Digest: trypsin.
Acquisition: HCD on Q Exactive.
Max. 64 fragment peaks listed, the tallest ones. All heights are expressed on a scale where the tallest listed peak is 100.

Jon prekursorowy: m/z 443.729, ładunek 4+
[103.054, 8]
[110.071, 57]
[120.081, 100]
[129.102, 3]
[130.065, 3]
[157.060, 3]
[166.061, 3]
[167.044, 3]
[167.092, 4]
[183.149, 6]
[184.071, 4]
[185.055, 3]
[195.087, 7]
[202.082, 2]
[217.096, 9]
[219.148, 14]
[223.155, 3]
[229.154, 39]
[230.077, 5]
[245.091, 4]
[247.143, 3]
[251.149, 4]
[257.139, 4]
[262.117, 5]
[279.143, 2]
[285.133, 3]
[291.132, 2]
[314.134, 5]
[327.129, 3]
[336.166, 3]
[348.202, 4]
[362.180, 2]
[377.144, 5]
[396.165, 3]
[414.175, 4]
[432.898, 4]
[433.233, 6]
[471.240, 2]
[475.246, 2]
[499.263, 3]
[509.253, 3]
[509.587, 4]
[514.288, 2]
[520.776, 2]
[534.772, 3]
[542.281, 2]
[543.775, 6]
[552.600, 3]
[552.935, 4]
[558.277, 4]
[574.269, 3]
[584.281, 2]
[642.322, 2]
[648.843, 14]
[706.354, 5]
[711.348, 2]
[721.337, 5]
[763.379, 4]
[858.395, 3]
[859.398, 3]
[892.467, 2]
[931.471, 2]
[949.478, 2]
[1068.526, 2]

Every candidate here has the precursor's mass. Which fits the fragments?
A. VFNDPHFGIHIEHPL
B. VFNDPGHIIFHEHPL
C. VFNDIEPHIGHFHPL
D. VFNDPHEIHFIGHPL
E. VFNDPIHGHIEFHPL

Option E: VFNDPIHGHIEFHPL. Ion matches (b and y): 9 for A, 10 for B, 9 for C, 9 for D and 13 for E.

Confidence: 0.99
What each peak is:
y2: 229.154
y5: 642.322
y7: 892.467
y8: 949.478
y8^2: 475.246
y9^2: 543.775
y11^2: 648.843
y11^3: 432.898
y12^2: 706.354
y12^3: 471.240
y13^2: 763.379
y14^3: 558.277
b2: 247.143
y3-18: 348.202
y8-18: 931.471
y9-18: 1068.526
y9-18^2: 534.772
a2: 219.148
internal-HG-28: 167.092
internal-HG: 195.087
internal-ND-28: 202.082
internal-IH-28: 223.155
internal-ND: 230.077
internal-IH: 251.149
internal-FH-28: 257.139
internal-FN: 262.117
internal-FH: 285.133
internal-NDP: 327.129
internal-FND: 377.144
internal-EFH-18: 396.165
internal-EFH: 414.175
internal-PIHGH: 542.281
H immonium: 110.071
F immonium: 120.081
y11^3 13C: 433.233